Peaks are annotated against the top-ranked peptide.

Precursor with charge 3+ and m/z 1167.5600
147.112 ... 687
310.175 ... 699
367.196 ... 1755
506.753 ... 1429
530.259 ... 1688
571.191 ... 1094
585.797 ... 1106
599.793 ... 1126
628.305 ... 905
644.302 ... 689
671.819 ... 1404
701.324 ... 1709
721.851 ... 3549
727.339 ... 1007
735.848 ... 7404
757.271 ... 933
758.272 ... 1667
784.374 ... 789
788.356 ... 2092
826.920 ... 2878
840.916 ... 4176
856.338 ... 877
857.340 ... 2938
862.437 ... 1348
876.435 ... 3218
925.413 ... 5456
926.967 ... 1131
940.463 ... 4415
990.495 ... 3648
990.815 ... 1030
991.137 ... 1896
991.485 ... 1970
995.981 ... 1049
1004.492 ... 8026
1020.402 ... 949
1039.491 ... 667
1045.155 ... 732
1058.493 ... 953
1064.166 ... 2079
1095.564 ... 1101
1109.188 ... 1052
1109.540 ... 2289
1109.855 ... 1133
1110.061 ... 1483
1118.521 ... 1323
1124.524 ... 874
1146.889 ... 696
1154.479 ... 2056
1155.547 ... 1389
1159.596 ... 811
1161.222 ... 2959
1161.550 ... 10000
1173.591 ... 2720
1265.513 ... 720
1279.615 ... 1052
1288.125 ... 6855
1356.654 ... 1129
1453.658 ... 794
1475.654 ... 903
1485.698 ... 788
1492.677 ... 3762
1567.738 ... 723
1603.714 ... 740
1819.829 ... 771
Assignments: 147.112 y1 +K, 310.175 y2 +Y, 367.196 y3 +G, 530.259 y4 +Y, 644.302 y5 +N, 701.324 y6 +G, 788.356 y7 +S, 925.413 y8 +H, 1154.479 y11 +GGD, 1492.677 y14 +PLQ, 1819.829 y17 +AQQ, 506.753 b8^2, 599.793 b9^2 +W, 628.305 b10^2 +G, 671.819 b11^2 +S, 735.848 b12^2 +Q, 1567.738 b13 +P, 784.374 b13^2, 840.916 b14^2 +I, 876.435 b15^2 +A, 940.463 b16^2 +Q, 1004.492 b17^2 +Q, 1173.591 b20^2 +PLQ, 1288.125 b23^2 +GGD, 1356.654 b24^2 +H, 1485.698 b27^2 +SGN, 1265.513 y12-17, 1475.654 y14-17, 1603.714 y15-17, 1453.658 b12-17, 727.339 b12-17^2, 995.981 b17-17^2, 1279.615 b23-17^2, 1161.222 parent-18^3, 1161.550 parent-17^3
Likeliest peptide: RRQTNNQNWGSQPIAQQPLQGGDHSGNYGYK isolated at M+1 0.90
Modifications: none | Formula: C148H223N51O49 | Monoisotopic mass: 3498.6526 Da | Matched intensity: 66% | Cleavages seen: 19 of 30 | Protein: Heterogeneous nuclear ribonucleoprotein Q (SYNCRIP, O60506) | Position in protein: 577-607 | Organism: Homo sapiens | Observed mass: 3499.658 Da (M+1 peak) | Order taken from the database: R1-N8, P18-Q20, G21-D23

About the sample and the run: Organism(s): Homo sapiens. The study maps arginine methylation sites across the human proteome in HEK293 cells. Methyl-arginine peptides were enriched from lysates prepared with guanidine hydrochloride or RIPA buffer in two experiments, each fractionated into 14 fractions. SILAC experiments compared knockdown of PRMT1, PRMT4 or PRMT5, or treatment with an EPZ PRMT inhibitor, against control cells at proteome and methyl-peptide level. Conditions of this sample: strain: HEK293; material: cells; extract: total proteome; method: SILAC labelling; fraction: 08. Peptides were produced with trypsin as the protease. Fragmentation used: HCD.